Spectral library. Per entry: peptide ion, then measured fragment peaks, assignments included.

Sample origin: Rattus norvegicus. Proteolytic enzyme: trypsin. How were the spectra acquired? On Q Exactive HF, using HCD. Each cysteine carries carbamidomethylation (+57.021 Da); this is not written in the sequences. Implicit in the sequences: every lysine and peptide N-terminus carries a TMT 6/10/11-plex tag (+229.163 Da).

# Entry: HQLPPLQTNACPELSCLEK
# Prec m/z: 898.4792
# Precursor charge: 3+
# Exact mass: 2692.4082
Peak: 133.043, Intensity: 7 "C(cam) immonium";
Peak: 216.098, Intensity: 5 "internal TN";
Peak: 227.103, Intensity: 15 "internal PE";
Peak: 230.171, Intensity: 14 "cleaved tag";
Peak: 287.135, Intensity: 6 "internal TNA";
Peak: 304.306, Intensity: 4;
Peak: 304.691, Intensity: 4 "b3++";
Peak: 308.198, Intensity: 4 "internal LPP";
Peak: 340.187, Intensity: 8 "internal PEL";
Peak: 353.216, Intensity: 11 "b4++";
Peak: 367.229, Intensity: 7 "b1";
Peak: 376.276, Intensity: 28 "y1";
Peak: 385.156, Intensity: 3;
Peak: 387.136, Intensity: 5 "internal CPE";
Peak: 436.255, Intensity: 12 "internal QLPP";
Peak: 458.285, Intensity: 6 "b6++";
Peak: 495.289, Intensity: 23 "b2";
Peak: 500.172, Intensity: 4;
Peak: 505.319, Intensity: 26 "y2";
Peak: 519.292, Intensity: 4;
Peak: 522.314, Intensity: 12 "b7++";
Peak: 563.834, Intensity: 11 "b8-H2O++";
Peak: 564.329, Intensity: 5 "b8-NH3++";
Peak: 572.833, Intensity: 4 "b8++";
Peak: 580.378, Intensity: 8 "a3";
Peak: 602.827, Intensity: 23 "y8++";
Peak: 607.367, Intensity: 6;
Peak: 608.373, Intensity: 100 "b3";
Peak: 618.404, Intensity: 17 "y3";
Peak: 620.853, Intensity: 9 "b9-H2O++";
Peak: 621.351, Intensity: 12 "b9-NH3++";
Peak: 629.225, Intensity: 7;
Peak: 629.860, Intensity: 14 "b9++";
Peak: 651.349, Intensity: 7 "internal PPLQTN";
Peak: 656.865, Intensity: 5 "b10-NH3++";
Peak: 665.378, Intensity: 30 "b10++";
Peak: 673.888, Intensity: 4;
Peak: 682.844, Intensity: 6 "y9++";
Peak: 699.889, Intensity: 4;
Peak: 705.438, Intensity: 7;
Peak: 722.384, Intensity: 12;
Peak: 731.395, Intensity: 4;
Peak: 736.885, Intensity: 5 "b11-NH3++";
Peak: 745.393, Intensity: 6 "b11++";
Peak: 778.434, Intensity: 22 "y4";
Peak: 854.414, Intensity: 5;
Peak: 858.444, Intensity: 4 "b13++";
Peak: 865.467, Intensity: 50 "y5";
Peak: 867.456, Intensity: 6;
Peak: 882.415, Intensity: 5;
Peak: 890.480, Intensity: 4;
Peak: 915.565, Intensity: 18 "b6";
Peak: 978.551, Intensity: 17 "y6";
Peak: 1043.626, Intensity: 15 "b7";
Peak: 1044.023, Intensity: 6;
Peak: 1107.594, Intensity: 7 "y7";
Peak: 1186.628, Intensity: 4 "y8-H2O";
Peak: 1204.646, Intensity: 77 "y8";
Peak: 1258.717, Intensity: 5 "b9";
Peak: 1329.741, Intensity: 9 "b10";
Peak: 1364.677, Intensity: 14 "y9";
Peak: 1398.764, Intensity: 4;
Peak: 1436.725, Intensity: 4;
Peak: 1489.784, Intensity: 7 "b11"
Match confidence: high